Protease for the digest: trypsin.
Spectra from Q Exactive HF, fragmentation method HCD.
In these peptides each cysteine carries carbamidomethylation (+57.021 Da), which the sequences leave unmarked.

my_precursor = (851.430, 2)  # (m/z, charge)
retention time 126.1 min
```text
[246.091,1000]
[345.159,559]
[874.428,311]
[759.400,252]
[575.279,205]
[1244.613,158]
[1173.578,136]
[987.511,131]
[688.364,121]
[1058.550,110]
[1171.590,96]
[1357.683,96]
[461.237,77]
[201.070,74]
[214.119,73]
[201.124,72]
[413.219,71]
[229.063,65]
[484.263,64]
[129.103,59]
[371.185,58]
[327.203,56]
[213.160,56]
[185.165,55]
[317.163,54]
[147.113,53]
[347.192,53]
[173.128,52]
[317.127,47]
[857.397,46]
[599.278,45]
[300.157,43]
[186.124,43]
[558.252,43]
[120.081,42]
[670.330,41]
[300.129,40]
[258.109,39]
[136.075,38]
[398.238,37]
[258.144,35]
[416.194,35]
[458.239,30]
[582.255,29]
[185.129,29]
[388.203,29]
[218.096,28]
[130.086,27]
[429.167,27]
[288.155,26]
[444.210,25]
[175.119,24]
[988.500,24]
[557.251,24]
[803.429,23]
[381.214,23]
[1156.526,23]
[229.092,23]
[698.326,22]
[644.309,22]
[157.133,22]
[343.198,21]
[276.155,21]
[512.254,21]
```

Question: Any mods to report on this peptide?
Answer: Yes; deamidation on N9.

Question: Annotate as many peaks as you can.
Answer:
y1	147.113
y2	276.155
y3	347.192
y4	461.237
y5	575.279
y6	688.364
y7	759.400
y8	874.428
y9	987.511
y10	1058.550
y11	1173.578
y12	1244.613
y13	1357.683
b2	246.091
b3	345.159
b4	458.239
b6	644.309
y1-H2O	129.103
y1-NH3	130.086
y2-H2O	258.144
y4-NH3	444.210
y5-NH3	558.252
y8-NH3	857.397
b2-NH3	229.063
b5-NH3	512.254
b7-NH3	698.326
a2	218.096
a3	317.163
internal LA-CO	157.133
internal LA	185.129
internal VL-CO	185.165
internal NV-CO	186.124
internal VL	213.160
internal NV	214.119
internal NN	229.092
internal ADA	258.109
internal NNA	300.129
internal LAD	300.157
internal NVL	327.203
internal NVLA	398.238

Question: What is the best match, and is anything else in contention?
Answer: MNVLADALN[+0.9840]AINNAEK
Confidence: 99%

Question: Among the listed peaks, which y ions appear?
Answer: y1, y2, y3, y4, y5, y6, y7, y8, y9, y10, y11, y12 and y13.